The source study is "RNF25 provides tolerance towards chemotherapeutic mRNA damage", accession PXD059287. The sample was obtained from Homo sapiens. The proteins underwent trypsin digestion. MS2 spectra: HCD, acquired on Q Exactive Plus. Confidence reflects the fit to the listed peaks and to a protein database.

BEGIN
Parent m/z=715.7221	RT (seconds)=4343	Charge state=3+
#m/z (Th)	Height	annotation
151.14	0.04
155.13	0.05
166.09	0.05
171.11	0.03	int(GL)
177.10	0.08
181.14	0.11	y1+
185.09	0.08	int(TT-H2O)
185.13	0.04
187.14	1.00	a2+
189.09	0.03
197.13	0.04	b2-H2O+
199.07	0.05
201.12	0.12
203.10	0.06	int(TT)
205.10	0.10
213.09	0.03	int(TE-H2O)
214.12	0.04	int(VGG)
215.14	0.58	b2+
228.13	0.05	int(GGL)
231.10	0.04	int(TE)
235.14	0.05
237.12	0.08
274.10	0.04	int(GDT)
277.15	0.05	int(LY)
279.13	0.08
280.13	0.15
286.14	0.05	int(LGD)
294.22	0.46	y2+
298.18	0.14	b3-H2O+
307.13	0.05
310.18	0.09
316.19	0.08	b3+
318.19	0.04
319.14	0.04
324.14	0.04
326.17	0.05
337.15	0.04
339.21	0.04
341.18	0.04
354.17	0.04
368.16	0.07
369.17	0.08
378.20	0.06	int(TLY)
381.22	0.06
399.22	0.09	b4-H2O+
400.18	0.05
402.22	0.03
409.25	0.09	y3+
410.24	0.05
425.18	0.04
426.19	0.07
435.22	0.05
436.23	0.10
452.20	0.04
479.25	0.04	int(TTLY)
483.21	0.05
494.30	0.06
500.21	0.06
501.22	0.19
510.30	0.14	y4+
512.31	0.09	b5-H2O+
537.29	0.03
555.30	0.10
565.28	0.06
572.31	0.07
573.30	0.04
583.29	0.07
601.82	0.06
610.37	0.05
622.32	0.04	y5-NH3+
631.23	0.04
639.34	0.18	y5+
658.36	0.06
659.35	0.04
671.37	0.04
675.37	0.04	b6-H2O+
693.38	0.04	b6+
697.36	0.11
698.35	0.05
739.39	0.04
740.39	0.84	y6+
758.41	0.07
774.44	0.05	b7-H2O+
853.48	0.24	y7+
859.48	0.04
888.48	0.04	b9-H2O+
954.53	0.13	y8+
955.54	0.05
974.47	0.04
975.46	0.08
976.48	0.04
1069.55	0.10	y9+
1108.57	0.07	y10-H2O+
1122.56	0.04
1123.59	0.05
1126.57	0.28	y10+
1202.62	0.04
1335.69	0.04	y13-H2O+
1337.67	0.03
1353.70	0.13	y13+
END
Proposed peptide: TITTLYVGGLGDTITETDLR(+6)
Confidence: 0.99
Modifications: a heavy SILAC label on R20
Elemental formula: C87[13C]6H155N23O34
Monoisotopic mass: 2144.1308 Da
Matched intensity: 60%
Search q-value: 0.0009
From protein: Pre-mRNA-splicing factor RBM22 (RBM22, Q9NW64)
Position in protein: 230-249
Species: Homo sapiens
Neutral mass: 2144.144 Da
Residues the ladder does not order: T1-I2, T4-Y6, G8-L10